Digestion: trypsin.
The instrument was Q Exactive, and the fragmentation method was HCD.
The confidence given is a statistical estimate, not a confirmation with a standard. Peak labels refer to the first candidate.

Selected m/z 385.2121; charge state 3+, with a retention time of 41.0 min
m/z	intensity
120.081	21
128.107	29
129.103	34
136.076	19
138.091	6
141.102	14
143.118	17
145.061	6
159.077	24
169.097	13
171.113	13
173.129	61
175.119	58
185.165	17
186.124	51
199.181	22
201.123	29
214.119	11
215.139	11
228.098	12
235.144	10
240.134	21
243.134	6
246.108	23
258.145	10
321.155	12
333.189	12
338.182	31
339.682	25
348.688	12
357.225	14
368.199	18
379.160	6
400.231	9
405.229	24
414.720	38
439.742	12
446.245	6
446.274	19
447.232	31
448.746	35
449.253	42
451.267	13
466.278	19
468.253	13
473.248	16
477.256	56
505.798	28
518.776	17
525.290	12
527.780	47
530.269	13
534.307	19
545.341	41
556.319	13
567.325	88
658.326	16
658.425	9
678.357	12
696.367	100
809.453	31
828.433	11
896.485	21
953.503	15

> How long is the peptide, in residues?
Peptide length = 10 residues.

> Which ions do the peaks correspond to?
175.119: y1 | 338.182: y2 | 466.278: y3 | 567.325: y4 | 696.367: y5 | 348.688: y5(2+) | 809.453: y6 | 405.229: y6(2+) | 896.485: y7 | 448.746: y7(2+) | 953.503: y8 | 477.256: y8(2+) | 527.780: y9(2+) | 201.123: b2 | 258.145: b3 | 321.155: y2-NH3 | 449.253: y3-NH3 | 678.357: y5-H2O | 339.682: y5-H2O(2+) | 439.742: y7-H2O(2+) | 468.253: y8-H2O(2+) | 518.776: y9-H2O(2+) | 240.134: b3-H2O | 173.129: a2 | 145.061: int. GS | 159.077: int. TG | 215.139: int. LE-CO | 228.098: int. TGS-H2O | 243.134: int. LE | 246.108: int. TGS | 136.076: imm Y

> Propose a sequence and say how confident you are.
  VTGSLETKYR (confidence 99%)

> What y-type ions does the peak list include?
y1, y2, y3, y4, y5, y6, y7, y8 and y9.

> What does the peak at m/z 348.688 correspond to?
Ion: y5(2+). m/z: 348.688. Corresponds to the last 5 residues (ETKYR), charge 2+.

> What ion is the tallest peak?
m/z 696.367, ion y5, the last 5 residues (ETKYR), charge 1+.